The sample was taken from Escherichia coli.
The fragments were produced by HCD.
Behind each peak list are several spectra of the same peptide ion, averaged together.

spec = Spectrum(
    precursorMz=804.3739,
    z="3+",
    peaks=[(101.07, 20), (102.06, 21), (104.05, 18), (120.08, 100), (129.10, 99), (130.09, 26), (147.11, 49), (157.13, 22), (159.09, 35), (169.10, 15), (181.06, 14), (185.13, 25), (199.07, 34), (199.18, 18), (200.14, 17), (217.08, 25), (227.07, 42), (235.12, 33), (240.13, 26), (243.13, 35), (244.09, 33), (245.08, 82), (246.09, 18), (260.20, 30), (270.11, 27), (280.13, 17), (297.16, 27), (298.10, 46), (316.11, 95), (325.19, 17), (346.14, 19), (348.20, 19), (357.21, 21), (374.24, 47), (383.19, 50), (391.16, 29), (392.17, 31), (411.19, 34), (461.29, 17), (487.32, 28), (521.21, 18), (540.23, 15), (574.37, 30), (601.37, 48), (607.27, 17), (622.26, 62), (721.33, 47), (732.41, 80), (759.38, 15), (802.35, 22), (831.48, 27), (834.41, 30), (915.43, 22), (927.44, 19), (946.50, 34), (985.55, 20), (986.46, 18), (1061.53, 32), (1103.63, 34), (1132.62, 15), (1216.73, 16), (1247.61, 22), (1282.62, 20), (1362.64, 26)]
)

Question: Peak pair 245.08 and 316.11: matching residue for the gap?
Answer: The gap amounts to 71.03; the matching residue is alanine (A) at residue mass 71.04.

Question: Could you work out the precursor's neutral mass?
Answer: It comes to 2410.100 Da, via (m/z − 1.00728) × 3.

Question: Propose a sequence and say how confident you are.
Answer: EDALEFSEKDWDDVMNLNIK (confidence 0.99)

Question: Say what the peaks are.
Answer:
147.11  y(1) +K
260.20  y(2) +I
374.24  y(3) +N
487.32  y(4) +L
601.37  y(5) +N
732.41  y(6) +M
831.48  y(7) +V
946.50  y(8) +D
1061.53  y(9) +D
1247.61  y(10) +W
1362.64  y(11) +D
927.44  y(15) 2+
245.08  b(2) +ED
316.11  b(3) +A
129.10  y(1)-H2O
130.09  y(1)-NH3
357.21  y(3)-NH3
227.07  b(2)-H2O
298.10  b(3)-H2O
411.19  b(4)-H2O
540.23  b(5)-H2O
102.06  a(1)
217.08  a(2)
157.13  int. AL-CO
185.13  int. AL
243.13  int. LE
246.09  int. MN
346.14  int. DVM
104.05  M immonium
120.08  F immonium
159.09  W immonium

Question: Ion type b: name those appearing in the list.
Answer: b2 and b3.

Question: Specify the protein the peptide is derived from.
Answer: 2-dehydro-3-deoxy-D-gluconate 5-dehydrogenase (kduD, P37769), residues 99 to 118.

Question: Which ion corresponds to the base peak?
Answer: The signal at m/z 120.08 corresponds to F immonium, namely the immonium ion of phenylalanine.